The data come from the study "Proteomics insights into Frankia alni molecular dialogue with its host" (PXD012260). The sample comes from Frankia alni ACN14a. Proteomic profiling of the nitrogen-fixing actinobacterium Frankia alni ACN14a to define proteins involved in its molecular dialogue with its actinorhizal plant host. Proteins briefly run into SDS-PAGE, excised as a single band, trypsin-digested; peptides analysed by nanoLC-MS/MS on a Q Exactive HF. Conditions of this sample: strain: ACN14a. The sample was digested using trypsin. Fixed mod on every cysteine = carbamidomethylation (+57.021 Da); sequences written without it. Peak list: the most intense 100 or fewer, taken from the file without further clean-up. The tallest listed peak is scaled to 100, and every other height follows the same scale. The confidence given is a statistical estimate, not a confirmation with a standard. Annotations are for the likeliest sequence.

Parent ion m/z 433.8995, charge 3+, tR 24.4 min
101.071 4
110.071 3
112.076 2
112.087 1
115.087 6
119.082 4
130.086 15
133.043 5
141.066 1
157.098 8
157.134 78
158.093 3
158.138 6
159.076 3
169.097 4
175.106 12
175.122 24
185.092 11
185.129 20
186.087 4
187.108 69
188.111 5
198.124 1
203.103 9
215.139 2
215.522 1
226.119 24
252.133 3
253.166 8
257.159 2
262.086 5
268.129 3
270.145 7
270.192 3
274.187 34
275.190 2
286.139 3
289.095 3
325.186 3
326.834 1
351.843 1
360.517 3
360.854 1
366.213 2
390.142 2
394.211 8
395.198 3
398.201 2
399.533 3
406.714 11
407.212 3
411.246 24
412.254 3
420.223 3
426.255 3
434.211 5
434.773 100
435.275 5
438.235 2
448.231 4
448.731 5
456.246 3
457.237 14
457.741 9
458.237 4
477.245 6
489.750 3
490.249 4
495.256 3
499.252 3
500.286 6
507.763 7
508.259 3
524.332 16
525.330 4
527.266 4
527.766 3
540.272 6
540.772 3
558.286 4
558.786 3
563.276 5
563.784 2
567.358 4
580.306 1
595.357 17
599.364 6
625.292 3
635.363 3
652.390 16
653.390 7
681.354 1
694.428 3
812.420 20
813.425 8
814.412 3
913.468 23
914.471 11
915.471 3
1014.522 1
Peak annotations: 175.122 y1, 274.187 y2, 411.246 y3, 524.332 y4, 652.390 y5, 812.420 y6, 406.714 y6++, 913.468 y7, 457.237 y7++, 1014.522 y8, 507.763 y8++, 558.286 y9++, 185.129 b2, 158.093 y1-NH3, 257.159 y2-NH3, 635.363 y5-NH3, 398.201 y6-NH3++, 448.231 y7-H2O++, 499.252 y8-NH3++, 157.134 a2, 175.106 TT-CO internal, 185.092 TT-H2O internal, 203.103 TT internal, 215.139 LT internal, 262.086 TC internal, 289.095 CQ internal, 390.142 TCQ internal, 101.071 immonium Q, 110.071 immonium H, 112.087 immonium R-NH3, 133.043 immonium C(cam), 158.138 a2 isotope, 275.190 y2 isotope, 412.254 y3 isotope, 457.741 y7++ isotope, 525.330 y4 isotope, 558.786 y9++ isotope, 653.390 y5 isotope, 813.425 y6 isotope, 914.471 y7 isotope, 915.471 y7 2nd isotope
Peptide candidates:
- ALTTTCQLHVR 99%
Formula: C54H94N18O17S; Calculated monoisotopic mass: 1298.6765 Da; Error: +0.1 ppm; Share of listed intensity explained: 50%; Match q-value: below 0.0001; Protein: Succinate dehydrogenase iron-sulfur protein (sdhB, Q0RE26); Location: 79-89; Organism: Frankia alni; Residues the ladder does not order: A1-L2